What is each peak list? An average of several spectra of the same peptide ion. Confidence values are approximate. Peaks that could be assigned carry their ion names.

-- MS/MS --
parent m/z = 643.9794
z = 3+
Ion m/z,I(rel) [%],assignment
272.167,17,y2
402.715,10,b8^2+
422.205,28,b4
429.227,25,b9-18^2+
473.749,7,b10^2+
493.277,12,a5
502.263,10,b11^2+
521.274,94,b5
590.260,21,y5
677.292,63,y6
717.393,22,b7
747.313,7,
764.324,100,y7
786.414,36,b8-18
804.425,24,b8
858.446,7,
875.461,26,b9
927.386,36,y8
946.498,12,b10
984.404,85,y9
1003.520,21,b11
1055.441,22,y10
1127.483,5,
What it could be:
#1 AHNVVPVSAAGYSSC[Carbamidomethyl]SAPR: 99%
Mods: carbamidomethylation on C15
Theoretical neutral mass: 1928.9163 Da
Share of listed intensity explained: 97%
Stretches of unproven order: A1-V4, P6-V7, C15-A17, P18-R19

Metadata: The sample under study is from Zea mays. Fragment ions were generated by CID.